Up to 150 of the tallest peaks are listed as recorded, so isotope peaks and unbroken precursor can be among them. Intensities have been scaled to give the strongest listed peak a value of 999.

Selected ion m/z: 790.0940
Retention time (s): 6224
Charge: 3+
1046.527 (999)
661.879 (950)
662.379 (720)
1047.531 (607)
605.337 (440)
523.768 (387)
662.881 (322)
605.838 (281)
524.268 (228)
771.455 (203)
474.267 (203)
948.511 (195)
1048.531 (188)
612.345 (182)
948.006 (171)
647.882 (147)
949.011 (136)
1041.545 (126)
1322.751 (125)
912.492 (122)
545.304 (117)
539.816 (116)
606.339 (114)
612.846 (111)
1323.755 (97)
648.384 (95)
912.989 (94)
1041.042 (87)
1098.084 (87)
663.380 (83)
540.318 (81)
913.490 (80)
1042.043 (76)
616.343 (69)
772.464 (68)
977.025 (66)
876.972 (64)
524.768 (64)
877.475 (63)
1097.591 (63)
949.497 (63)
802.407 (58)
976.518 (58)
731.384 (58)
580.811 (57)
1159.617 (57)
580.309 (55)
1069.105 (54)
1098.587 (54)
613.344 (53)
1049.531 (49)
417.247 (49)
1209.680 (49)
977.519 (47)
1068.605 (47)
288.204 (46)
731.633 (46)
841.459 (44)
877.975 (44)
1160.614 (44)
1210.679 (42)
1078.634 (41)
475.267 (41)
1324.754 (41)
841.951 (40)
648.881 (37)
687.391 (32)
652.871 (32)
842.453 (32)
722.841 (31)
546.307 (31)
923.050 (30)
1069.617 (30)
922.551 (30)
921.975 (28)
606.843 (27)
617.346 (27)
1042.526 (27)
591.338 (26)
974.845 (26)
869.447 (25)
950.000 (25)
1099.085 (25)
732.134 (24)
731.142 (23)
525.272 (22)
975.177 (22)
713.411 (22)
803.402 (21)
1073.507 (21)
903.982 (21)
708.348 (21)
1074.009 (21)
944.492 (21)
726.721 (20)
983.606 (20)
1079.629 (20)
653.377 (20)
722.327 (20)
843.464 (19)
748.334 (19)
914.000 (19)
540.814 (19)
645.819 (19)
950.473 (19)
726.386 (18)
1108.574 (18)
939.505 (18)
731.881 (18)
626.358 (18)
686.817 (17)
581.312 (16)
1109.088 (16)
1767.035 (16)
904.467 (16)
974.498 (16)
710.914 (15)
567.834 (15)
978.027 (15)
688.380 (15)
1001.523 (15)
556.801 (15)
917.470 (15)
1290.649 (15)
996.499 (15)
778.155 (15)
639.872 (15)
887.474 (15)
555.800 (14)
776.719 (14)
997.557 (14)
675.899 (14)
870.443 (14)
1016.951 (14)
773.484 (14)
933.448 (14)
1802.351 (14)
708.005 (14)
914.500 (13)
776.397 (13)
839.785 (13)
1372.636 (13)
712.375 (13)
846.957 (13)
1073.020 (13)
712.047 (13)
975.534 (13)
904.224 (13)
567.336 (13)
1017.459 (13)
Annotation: 288.204: y2; 417.247: y3; 474.267: y4; 545.304: y5; 616.343: y6; 802.407: y8; 1046.527: y10; 523.768: y10++; 1159.617: y11; 580.309: y11++; 1290.649: y12; 1078.634: b10; 539.816: b10++; 605.337: b11++; 1322.751: b12; 661.879: b12++; 841.459: b15++; 876.972: b16++; 912.492: b17++; 948.006: b18++; 976.518: b19++; 1041.042: b20++; 1097.591: b21++; 652.871: b12-H2O++; 903.982: b17-NH3++; 939.505: b18-NH3++; 475.267: y4 M+1; 524.268: y10++ M+1; 524.768: y10++ M+2; 525.272: y10++ M+3; 540.318: b10++ M+1; 546.307: y5 M+1; 580.811: y11++ M+1; 581.312: y11++ M+2; 605.838: b11++ M+1; 606.339: b11++ M+2; 606.843: b11++ M+3; 617.346: y6 M+1; 653.377: b12-H2O++ M+1; 662.379: b12++ M+1; 662.881: b12++ M+2; 663.380: b12++ M+3; 877.475: b16++ M+1; 877.975: b16++ M+2; 912.989: b17++ M+1; 913.490: b17++ M+2; 914.000: b17++ M+3; 948.511: b18++ M+1; 949.011: b18++ M+2; 977.025: b19++ M+1; 977.519: b19++ M+2; 978.027: b19++ M+3; 1041.545: b20++ M+1; 1042.043: b20++ M+2; 1047.531: y10 M+1; 1048.531: y10 M+2; 1049.531: y10 M+3; 1079.629: b10 M+1; 1098.084: b21++ M+1; 1098.587: b21++ M+2; 1099.085: b21++ M+3; 1160.614: y11 M+1; 1323.755: b12 M+1; 1324.754: b12 M+2
Proposed peptides:
* IRVPIDLAAEMLPFDAAAGEIR - 0.99
Chemical formula: C106H174N28O31S | Theoretical neutral mass: 2367.2621 Da | Share of listed intensity explained: 77% | Cleavages seen: 11 of 21

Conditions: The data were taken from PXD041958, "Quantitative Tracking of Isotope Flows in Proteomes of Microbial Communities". The study develops a proteomic stable isotope probing method that identifies and quantifies 15N incorporation into thousands of proteins from microbial community samples. It was validated with acid mine drainage biofilm standards of known 15N enrichment and then used to follow 15N flow from established into regrowing biofilms over time. These runs are repeat injections of one dynamic SIP sample at the first time point. Sample conditions: organism: acid mine drainage microbial community; material: biofilm; time: time point 0; setting: laboratory bioreactor, 40 °C, aerobic. The proteins had been digested by trypsin. Recorded with CID fragmentation (instrument: LTQ Orbitrap Velos).